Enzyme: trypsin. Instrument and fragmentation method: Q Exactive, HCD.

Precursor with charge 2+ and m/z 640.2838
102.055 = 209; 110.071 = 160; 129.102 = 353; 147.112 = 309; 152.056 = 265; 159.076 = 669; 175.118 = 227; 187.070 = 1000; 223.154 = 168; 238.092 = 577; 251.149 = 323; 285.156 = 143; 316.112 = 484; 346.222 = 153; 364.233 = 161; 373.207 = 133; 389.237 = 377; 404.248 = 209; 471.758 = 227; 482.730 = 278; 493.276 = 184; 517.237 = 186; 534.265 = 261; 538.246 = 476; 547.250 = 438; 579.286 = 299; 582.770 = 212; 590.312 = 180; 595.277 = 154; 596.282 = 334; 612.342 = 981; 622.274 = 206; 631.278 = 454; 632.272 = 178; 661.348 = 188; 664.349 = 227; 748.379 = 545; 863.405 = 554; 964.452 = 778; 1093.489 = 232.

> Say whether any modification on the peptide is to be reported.
Yes, this peptide has deamidation on N5.

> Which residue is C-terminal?
K, that is, lysine.

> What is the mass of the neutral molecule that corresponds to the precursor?
Neutral mass: 1278.553 Da; formula: (m/z − 1.00728) × 2.

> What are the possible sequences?
1. DAETN[Deamidated]ASADKEK (very high)

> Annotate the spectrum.
147.11 = y1, 404.25 = y3, 590.31 = y5, 748.38 = y7, 863.41 = y8, 964.45 = y9, 482.73 = y9 2+, 1093.49 = y10, 547.25 = y10 2+, 582.77 = y11 2+, 187.07 = b2, 316.11 = b3, 129.10 = y1-H2O, 538.25 = y10-H2O 2+, 159.08 = a2, 631.28 = parent-H2O 2+, 102.06 = E immonium

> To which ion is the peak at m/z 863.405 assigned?
m/z 863.405 is identified as y8, representing the last 8 residues (NASADKEK), charge 1+.

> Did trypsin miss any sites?
Yes, 1: after K10.

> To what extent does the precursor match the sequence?
The theoretical value, m/z 640.2861, yields a relative error of -3.5 ppm.

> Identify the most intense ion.
m/z 187.070 is identified as b2, representing the first 2 residues (DA), charge 1+.